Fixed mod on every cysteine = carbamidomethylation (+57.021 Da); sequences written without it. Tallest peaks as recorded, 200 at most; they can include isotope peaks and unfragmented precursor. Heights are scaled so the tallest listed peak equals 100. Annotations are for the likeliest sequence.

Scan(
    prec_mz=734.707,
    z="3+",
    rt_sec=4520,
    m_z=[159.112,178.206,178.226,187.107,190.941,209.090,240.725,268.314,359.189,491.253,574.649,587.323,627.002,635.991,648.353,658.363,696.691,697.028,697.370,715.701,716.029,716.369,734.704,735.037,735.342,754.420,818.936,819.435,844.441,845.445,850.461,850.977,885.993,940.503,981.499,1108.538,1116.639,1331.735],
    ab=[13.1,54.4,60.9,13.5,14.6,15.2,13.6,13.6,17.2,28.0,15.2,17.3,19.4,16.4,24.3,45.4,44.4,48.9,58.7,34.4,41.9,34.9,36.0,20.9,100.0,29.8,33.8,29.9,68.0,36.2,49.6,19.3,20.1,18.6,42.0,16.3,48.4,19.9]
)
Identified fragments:
b2: 209.090
y8 2+: 491.253
y5: 587.323
y15 3+: 627.002
y6: 658.363
precursor 3+: 734.704
precursor 3+ M+1: 735.037
y13 2+: 754.420
y14 2+: 818.936
y14 2+ M+1: 819.435
y7: 844.441
y7 M+1: 845.445
y8: 981.499
b9: 1108.538
Possible identities: {"[Gln->pyro-Glu]-QPDK[GG]ENVSLLHWAAINNR": 0.90}
Mods: cyclisation to pyroglutamate on the N-terminus and a diglycine remnant of ubiquitin on K4; Chemical formula: C96H148N30O30; Theoretical neutral mass: 2201.0978 Da; Cleavages seen: 9 of 17; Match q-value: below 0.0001; Protein's organism: Homo sapiens

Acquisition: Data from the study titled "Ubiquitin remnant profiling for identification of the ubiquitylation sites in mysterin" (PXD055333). Sample origin: Homo sapiens. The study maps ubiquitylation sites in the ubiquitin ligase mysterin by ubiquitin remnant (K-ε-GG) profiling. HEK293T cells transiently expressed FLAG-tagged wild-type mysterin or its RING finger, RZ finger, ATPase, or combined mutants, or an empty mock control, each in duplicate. The sample: strain: HEK293T; material: cells; genotype: mysterin ATPase mutant (K2426A/K2775A) overexpression; extract: K-ε-GG ubiquitin remnant peptide enrichment. The proteins underwent trypsin digestion. Mass spectrometer: Orbitrap Fusion Lumos. Fragmentation method: HCD.